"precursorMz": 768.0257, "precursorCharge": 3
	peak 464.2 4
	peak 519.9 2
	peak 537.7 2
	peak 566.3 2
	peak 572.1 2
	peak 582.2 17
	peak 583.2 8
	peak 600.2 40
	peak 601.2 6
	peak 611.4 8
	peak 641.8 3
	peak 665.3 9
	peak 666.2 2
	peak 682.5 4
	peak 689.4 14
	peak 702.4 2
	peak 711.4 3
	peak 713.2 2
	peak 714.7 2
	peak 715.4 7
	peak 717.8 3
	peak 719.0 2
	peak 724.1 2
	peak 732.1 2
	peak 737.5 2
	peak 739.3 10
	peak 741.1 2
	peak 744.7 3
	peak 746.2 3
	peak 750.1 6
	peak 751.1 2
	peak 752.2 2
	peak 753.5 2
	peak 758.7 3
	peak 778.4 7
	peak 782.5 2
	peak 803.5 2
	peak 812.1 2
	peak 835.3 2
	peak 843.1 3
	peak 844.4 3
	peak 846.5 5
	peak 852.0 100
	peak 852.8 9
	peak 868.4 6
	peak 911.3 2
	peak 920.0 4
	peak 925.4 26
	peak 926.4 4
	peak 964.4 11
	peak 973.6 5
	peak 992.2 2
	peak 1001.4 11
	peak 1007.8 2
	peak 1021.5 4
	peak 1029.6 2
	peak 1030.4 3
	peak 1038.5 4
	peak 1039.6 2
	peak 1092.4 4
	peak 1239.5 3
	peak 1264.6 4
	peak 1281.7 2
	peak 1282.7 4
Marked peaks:
y5 611.4
y6 682.5
y7 739.3
y8 868.4
y9 925.4
y10 1038.5
y10++ 519.9
y15++ 852.0
b5 600.2
b7 844.4
b8 973.6
b10 1264.6
b11++ 689.4
b12++ 717.8
b13++ 782.5
b15++ 846.5
b16++ 920.0
b17++ 1001.4
b5-H2O 582.2
y12++ or y6-NH3 665.3
b5-H2O isotope 583.2
b5 isotope 601.2
y9 isotope 926.4
y10 isotope 1039.6
Proposed peptide: EENNIPFEYQLGEGAFYGPK [99%]
Mods: none | Molecular formula: C106H148N24O34 | Monoisotopic mass: 2301.0590 Da | Error: -1.6 ppm | Intensity explained: 71% | Bonds covered: 11 of 19 | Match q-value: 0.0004 | From protein: Threonine--tRNA ligase (thrS, Q8XE27) | Organism: Escherichia coli | Residues whose order the peaks leave open: E1-I5, P6-F7, Y9-Q10, G18-K20

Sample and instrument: Species sampled: Escherichia coli. The sample: method: C18 nanoLC, Orbitrap Fusion Lumos, positive mode, DDA CID. The protease here was trypsin. Fragmented by CID. Expect fragment mass errors of up to 0.5 m/z.